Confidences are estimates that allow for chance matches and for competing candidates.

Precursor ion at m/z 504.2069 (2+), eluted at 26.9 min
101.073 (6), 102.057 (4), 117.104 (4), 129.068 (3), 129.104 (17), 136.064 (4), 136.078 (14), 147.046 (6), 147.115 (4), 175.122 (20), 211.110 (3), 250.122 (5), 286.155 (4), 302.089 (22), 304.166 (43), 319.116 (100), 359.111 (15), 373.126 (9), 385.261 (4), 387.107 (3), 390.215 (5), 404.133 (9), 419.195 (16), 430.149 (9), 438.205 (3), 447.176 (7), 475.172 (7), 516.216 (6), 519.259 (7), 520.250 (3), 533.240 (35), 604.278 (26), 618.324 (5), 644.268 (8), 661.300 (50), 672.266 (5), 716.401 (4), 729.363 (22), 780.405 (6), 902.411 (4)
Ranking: {"(ac)-MDWNDER": 0.98}
PTMs: acetylation on the N-terminus
Share of listed intensity explained: 27%
Bond coverage: 4 of 6
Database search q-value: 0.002
Protein: Diacylglycerol kinase family protein (RAK27_04850, A0AAW9K3N1)
Residues: 1-7
Organism: Carnobacterium maltaromaticum
Neutral mass: 1006.399 Da
Assigned peaks:
102.057 → Imm-E
175.122 → y1
286.155 → y2-18
304.166 → y2
419.195 → y3
447.176 → a3
475.172 → b3
516.216 → y4-17
533.240 → y4

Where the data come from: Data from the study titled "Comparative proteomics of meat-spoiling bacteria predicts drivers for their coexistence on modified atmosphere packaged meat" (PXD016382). Conditions of this sample: material: bacterial cells; medium: meat simulation medium; time: exponential growth phase. enzyme=trypsin. Fragment spectra were generated by HCD and measured on Q Exactive HF-X.